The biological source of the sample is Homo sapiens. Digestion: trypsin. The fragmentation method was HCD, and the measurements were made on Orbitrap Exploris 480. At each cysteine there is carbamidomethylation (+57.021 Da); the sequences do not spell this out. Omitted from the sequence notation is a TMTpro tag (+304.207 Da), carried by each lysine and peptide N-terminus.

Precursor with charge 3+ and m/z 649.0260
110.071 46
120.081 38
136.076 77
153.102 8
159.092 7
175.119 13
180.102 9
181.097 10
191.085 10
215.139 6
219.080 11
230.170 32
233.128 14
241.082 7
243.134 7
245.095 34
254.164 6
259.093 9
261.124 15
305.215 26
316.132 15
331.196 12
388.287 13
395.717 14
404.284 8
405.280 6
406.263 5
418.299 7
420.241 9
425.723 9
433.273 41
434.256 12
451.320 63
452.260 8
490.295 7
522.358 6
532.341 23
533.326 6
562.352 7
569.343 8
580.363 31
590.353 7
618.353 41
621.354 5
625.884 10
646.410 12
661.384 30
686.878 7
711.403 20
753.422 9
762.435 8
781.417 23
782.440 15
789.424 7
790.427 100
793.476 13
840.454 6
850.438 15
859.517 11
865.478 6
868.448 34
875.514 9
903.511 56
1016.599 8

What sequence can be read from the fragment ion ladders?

The precursor at m/z 649.0260 with charge 3+ has a neutral mass of 1944.056 Da.

y ladder as read from the C-terminus, with water plus a proton (19.018) as the base:
y1 451.320: +432.302 = K(+304.21)
y2 580.363: +129.043 = E
y3 711.403: +131.040 = M
y4 782.440: +71.037 = A
What is left from the last y ion to MH+: 1162.62 = an open gap

b series, read from the N-terminus, beginning at a proton (1.007):
b1 433.273: +432.266 = Q with the terminal +304.21
b2 532.341: +99.068 = V
b3 661.384: +129.043 = E
b4 790.427: +129.043 = E
b5 903.511: +113.084 = L/I
b6 1016.599: +113.088 = L/I

b 1016.599 plus y 782.440 differs from the neutral mass plus two protons by 147.03 = M(+15.99)

Match = QVEELLM(ox)AMEK, mass (calc.) = 1944.056 Da. Note that the steps do not separate L from I.

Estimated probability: 99%
Ion assignments: 305.215 = intact tag, 405.280 = a1, 433.273 = b1, 451.320 = y1, 532.341 = b2, 562.352 = y2-H2O, 580.363 = y2, 661.384 = b3, 711.403 = y3, 762.435 = a4, 782.440 = y4, 790.427 = b4, 865.478 = y5-CH4SO, 875.514 = a5, 903.511 = b5, 1016.599 = b6